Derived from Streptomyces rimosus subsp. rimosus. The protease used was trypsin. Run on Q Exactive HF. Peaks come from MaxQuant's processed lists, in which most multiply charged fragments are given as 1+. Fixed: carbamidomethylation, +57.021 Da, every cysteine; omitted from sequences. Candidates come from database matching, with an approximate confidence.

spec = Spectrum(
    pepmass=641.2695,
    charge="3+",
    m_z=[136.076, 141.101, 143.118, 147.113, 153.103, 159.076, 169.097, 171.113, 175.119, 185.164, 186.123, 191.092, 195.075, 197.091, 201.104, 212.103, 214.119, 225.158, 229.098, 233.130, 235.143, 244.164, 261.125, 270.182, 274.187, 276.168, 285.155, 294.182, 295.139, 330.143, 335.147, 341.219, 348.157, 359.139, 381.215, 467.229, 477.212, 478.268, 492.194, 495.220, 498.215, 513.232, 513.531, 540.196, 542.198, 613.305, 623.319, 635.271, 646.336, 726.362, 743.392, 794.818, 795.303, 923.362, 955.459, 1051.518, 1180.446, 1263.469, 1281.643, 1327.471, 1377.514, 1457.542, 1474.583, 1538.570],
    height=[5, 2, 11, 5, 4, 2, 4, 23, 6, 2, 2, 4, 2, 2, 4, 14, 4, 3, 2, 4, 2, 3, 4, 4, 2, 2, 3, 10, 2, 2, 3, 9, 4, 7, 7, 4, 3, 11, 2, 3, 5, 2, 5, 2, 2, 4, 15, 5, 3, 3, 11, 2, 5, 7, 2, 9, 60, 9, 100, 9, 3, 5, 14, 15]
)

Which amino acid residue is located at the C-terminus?
R (arginine).

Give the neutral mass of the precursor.
1920.787 Da, obtained as 3 × (m/z − 1.00728).

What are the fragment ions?
175.119 y1
335.147 y2
498.215 y3
635.271 y4
795.303 y5
923.362 y7
542.198 y8^2+
1180.446 y9
1327.471 y10
1538.570 y12
171.113 b2
270.182 b3
1474.583 y12-64
153.103 b2-18
143.118 a2
285.155 internal AVN
359.139 internal PNM[Oxidation]
136.076 imm. Y

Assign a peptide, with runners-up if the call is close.
VAVNPNM[Oxidation]PCGACHYCR [99%]

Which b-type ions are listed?
b2 and b3.

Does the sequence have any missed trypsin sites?
None.

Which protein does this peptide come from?
2-deoxy-scyllo-inosamine dehydrogenase (tdh, A0ABY3Z938), residues 81 to 96.

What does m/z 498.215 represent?
The signal at m/z 498.215 is annotated y3: the last 3 residues (YCR), charge 1+.